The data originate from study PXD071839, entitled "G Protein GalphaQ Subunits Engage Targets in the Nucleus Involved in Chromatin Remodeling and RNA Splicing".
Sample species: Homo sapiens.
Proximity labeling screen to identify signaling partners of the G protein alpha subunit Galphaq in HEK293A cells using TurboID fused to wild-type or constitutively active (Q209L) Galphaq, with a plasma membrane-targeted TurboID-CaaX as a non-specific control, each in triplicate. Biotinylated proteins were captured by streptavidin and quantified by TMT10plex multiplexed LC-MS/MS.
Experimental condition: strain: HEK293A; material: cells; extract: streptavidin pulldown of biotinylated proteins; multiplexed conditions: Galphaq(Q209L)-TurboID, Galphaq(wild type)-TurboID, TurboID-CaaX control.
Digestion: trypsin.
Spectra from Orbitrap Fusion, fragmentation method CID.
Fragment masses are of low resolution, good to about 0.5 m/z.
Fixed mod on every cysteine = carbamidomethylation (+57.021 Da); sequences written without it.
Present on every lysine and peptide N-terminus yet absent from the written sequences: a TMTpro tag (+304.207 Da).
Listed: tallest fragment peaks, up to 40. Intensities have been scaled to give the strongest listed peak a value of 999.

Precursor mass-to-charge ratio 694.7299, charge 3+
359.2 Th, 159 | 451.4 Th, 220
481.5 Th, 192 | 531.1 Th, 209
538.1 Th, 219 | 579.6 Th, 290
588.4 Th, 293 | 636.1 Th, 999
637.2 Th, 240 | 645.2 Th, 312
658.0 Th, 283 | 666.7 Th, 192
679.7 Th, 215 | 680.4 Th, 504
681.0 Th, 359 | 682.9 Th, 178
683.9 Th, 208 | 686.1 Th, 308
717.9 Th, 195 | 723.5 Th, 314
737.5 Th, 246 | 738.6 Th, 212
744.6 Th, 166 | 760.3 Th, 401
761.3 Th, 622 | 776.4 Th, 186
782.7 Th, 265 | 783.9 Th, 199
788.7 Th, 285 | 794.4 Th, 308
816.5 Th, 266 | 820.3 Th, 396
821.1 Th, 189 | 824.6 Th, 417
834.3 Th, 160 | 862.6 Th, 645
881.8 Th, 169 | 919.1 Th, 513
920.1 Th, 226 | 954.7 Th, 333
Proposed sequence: TVNTAVAITLACFGLAR [60%]
Neutral mass: 2081.168 Da
Explained peaks: 359.2 [y3], 538.1 [b8++], 579.6 [b9-H2O++], 636.1 [b10-H2O++], 645.2 [b10++], 680.4 [b11++], 723.5 [y6], 760.3 [b12++], 776.4 [y7-H2O], 794.4 [y7], 834.3 [b13++], 862.6 [b14++], 919.1 [b15++], 954.7 [b16++]